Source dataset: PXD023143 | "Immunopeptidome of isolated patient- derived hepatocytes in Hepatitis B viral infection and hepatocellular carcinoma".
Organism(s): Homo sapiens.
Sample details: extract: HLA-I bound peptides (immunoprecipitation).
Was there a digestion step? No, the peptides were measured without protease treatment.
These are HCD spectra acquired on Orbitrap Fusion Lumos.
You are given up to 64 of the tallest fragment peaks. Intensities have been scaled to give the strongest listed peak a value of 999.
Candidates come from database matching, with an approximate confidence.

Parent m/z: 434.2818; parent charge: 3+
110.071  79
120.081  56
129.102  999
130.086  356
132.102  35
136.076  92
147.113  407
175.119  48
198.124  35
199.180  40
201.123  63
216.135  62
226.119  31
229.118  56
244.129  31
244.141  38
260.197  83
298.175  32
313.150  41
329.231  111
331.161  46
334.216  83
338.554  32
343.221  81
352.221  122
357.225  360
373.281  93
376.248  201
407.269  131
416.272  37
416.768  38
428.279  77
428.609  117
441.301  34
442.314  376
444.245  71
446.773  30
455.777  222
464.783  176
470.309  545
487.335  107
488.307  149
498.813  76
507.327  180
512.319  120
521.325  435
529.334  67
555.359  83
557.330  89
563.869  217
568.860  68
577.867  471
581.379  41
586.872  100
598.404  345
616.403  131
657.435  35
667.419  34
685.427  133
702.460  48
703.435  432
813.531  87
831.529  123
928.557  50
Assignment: RSLLKSKDLLK, probability 99%
Monoisotopic mass: 1299.8238 Da | Precursor mass error: -0.2 ppm | Matched intensity: 82% | Backbone bonds with an ion: 9 of 10 | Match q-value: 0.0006 | Protein match: Protein ITPRID2 (ITPRID2, P28290) | Position in protein: 712-722 | Observed mass: 1299.824 Da
Labelled peaks:
147.113: y1
260.197: y2
373.281: y3
488.307: y4
616.403: y5
703.435: y6
352.221: y6^2
831.529: y7
416.272: y7^2
244.141: b2
357.225: b3
470.309: b4
598.404: b5
343.221: b6^2
813.531: b7
407.269: b7^2
928.557: b8
464.783: b8^2
521.325: b9^2
577.867: b10^2
129.102: y1-18
130.086: y1-17
563.869: y10-18^2
581.379: b5-17
667.419: b6-18
334.216: b6-18^2
455.777: b8-18^2
512.319: b9-18^2
568.860: b10-18^2
329.231: a3
442.314: a4
428.279: precursor-18^3
428.609: precursor-17^3
198.124: int(KS-18)
201.123: int(SL)
216.135: int(KS)
229.118: int(DL)
244.129: int(KD)
313.150: int(SKD-18)
331.161: int(SKD)
444.245: int(SKDL)